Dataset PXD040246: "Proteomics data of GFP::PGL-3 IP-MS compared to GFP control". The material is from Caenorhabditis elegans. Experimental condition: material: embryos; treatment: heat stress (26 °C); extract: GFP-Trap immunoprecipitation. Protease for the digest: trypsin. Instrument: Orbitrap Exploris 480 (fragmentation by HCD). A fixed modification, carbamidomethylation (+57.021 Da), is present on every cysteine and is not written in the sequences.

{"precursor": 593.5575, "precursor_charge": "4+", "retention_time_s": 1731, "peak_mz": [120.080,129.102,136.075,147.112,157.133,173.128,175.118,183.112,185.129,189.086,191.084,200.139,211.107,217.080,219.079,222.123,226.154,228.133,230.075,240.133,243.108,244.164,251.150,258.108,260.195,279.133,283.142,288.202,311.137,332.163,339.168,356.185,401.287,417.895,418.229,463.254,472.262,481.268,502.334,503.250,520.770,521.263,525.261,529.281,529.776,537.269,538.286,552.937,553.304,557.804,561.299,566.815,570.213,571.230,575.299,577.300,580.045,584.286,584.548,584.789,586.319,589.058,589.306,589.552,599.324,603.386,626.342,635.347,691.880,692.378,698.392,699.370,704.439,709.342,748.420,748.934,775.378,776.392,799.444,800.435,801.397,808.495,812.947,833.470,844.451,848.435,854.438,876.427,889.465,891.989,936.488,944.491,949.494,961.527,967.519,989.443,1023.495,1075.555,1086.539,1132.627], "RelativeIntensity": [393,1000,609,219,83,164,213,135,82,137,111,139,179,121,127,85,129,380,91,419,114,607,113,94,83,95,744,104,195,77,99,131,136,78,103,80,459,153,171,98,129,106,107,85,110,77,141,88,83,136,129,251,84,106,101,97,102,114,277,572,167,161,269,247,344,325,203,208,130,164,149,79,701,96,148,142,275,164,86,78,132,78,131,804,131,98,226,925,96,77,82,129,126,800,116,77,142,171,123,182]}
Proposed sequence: EKDTDGTELIHPVHTVAFHPK
Certainty: confident, 99%
Molecular formula: C106H163N29O33; Theoretical neutral mass: 2370.1968 Da; Bond coverage: 13 of 20; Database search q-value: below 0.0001; From protein: Mitotic checkpoint protein bub-3 (bub-3, Q9XWH0); Taxon: Caenorhabditis elegans; Precursor neutral mass: 2370.201 Da; Stretches of unproven order: E1-T4, G6-T7, P12-V13, A17-H19
Assignments:
129.102  y1-H2O
244.164  y2
240.133  b2-H2O
120.080  imm F
599.324  y5
589.306  precursor-NH3^4
566.815  y10^2
589.552  precursor-NH3^4 M+1
147.112  y1
635.347  y11^2
626.342  y11-H2O^2
1132.627  y10
692.378  y12^2 M+1
589.058  precursor-H2O^4
698.392  y6
748.420  y13^2
557.804  y10-H2O^2
812.947  y14^2
691.880  y12^2
226.154  y2-H2O
949.494  y17^2
571.230  b5-H2O
709.342  b13-H2O^2
799.444  y7
936.488  y8
891.989  y16^2
989.443  b9